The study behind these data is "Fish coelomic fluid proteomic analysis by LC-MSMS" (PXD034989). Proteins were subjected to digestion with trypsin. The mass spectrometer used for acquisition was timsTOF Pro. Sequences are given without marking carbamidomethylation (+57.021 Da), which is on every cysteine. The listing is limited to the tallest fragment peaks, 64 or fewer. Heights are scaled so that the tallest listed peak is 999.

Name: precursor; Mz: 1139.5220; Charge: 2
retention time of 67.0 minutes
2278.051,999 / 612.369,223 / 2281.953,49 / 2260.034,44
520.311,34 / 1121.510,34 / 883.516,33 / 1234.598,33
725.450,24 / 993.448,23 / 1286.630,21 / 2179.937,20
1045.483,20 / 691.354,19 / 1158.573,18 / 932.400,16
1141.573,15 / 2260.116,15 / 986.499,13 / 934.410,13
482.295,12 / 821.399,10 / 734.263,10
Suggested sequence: VNCNMDTGETCISAIPASIPK, 60%
Precursor neutral mass: 2277.029 Da
Assigned peaks:
2278.051,999 "precursor" / 612.369,223 "y6" / 2281.953,49 "unassigned" / 2260.034,44 "unassigned"
520.311,34 "unassigned" / 1121.510,34 "unassigned" / 883.516,33 "y9" / 1234.598,33 "unassigned"
725.450,24 "y7" / 993.448,23 "unassigned" / 1286.630,21 "unassigned" / 2179.937,20 "unassigned"
1045.483,20 "unassigned" / 691.354,19 "unassigned" / 1158.573,18 "unassigned" / 932.400,16 "unassigned"
1141.573,15 "unassigned" / 2260.116,15 "unassigned" / 986.499,13 "unassigned" / 934.410,13 "unassigned"
482.295,12 "unassigned" / 821.399,10 "y16-H2O++" / 734.263,10 "b6"
Probable second peptide in the scan: IIM(ox)EEGNEILQGDEGDPYLK/2 at m/z 1140.03, with y4 520.311; b8 932.400; y9 993.448; b9 1045.483; y10 1121.510; b10 1158.573; y11 1234.598; b11 1286.630